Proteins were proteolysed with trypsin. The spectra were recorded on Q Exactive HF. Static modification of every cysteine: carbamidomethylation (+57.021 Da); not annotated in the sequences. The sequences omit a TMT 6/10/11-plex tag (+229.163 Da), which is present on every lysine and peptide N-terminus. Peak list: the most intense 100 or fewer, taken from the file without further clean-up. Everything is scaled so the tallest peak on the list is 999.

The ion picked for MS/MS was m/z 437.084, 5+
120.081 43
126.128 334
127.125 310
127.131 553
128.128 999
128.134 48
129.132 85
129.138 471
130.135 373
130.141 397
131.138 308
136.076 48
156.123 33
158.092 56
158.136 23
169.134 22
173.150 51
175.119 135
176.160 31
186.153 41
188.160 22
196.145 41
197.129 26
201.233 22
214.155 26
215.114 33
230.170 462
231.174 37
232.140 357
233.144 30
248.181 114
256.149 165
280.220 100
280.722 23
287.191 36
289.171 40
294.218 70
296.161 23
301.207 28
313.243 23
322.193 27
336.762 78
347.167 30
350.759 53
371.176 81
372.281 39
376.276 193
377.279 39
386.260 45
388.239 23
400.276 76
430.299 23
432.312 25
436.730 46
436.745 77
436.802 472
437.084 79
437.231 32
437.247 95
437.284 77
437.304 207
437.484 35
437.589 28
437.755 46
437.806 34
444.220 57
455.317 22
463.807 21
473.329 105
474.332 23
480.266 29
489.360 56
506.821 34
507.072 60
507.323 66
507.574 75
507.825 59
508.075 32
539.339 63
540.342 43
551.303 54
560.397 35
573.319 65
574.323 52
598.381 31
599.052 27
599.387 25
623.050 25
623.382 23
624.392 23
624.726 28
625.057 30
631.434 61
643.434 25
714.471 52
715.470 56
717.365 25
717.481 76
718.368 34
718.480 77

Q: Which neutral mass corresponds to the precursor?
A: 2180.384 Da, the result of (m/z minus 1.00728) times 5.

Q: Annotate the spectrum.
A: 175.12 (y1 +R); 232.14 (y2 +G); 347.17 (y3 +N[+0.9840]); 444.22 (y4 +P); 294.22 (b1^2+ +K); 350.76 (b2^2+ +L); 463.81 (b4^2+ +PE); 158.09 (y1-NH3); 215.11 (y2-NH3); 437.08 (precursor^5+); 230.17 (whole tag); 126.13 (reporter); 127.13 (reporter); 127.13 (reporter); 128.13 (reporter); 128.13 (reporter); 129.13 (reporter); 129.14 (reporter); 130.14 (reporter); 130.14 (reporter); 131.14 (reporter); 231.17 (whole tag isotope); 233.14 (y2 isotope); 437.28 (precursor^5+ isotope); 437.48 (precursor^5+ 2nd isotope)

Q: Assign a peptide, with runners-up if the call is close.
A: {"KLPEKPKPN[+0.9840]GR": "99%"}